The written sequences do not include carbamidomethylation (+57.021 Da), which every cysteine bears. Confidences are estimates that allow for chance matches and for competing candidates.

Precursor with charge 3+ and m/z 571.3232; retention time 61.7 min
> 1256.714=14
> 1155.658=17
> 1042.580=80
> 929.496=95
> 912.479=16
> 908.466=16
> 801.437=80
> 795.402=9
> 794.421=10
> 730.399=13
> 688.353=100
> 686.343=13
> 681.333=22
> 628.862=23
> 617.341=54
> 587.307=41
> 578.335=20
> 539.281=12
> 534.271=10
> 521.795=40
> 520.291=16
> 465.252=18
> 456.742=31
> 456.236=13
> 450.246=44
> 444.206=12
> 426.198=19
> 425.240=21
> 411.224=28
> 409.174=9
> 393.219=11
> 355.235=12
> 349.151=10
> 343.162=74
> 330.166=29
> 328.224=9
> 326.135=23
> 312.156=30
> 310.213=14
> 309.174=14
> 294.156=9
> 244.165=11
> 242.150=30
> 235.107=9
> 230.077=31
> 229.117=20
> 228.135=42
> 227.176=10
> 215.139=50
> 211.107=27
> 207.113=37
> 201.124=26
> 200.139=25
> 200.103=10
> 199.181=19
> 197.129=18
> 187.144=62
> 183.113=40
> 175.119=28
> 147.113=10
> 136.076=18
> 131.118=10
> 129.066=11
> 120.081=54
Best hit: LNDLTIIQITHGFAR, 99%
PTMs: none
Error: +3.5 ppm
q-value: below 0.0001
Observed mass: 1710.948 Da
Residues the ladder does not order: L1-N2, G12-A14
Assignments:
mz,ion
120.081,imm. F
175.119,y1
187.144,int. LT-CO
197.129,int. LT-H2O
199.181,int. II-CO
200.139,a2
201.124,int. DL-CO
211.107,b2-NH3
215.139,int. LT
227.176,int. II
228.135,b2
229.117,int. DL
230.077,int. ND
242.150,int. IQ
294.156,y5²⁺
310.213,int. LTI-H2O
312.156,int. DLT-H2O
326.135,b3-NH3
328.224,int. LTI
330.166,int. DLT
343.162,b3
355.235,int. IIQ
444.206,int. NDLT
450.246,y4
456.742,y8-NH3²⁺
465.252,y8²⁺
521.795,y9²⁺
539.281,b5-H2O
578.335,y10²⁺
587.307,y5
628.862,y11²⁺
688.353,y6
801.437,y7
929.496,y8
1042.580,y9
1155.658,y10
1256.714,y11
Probable second peptide in the scan: SFNIFGSGWK (2+, m/z 571.79): y1 147.113, b2 235.107, b3 349.151, y5 534.271, y6 681.333, y7 794.421, y8 908.466

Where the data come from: The digesting enzyme was trypsin. Ion dissociation was performed by HCD.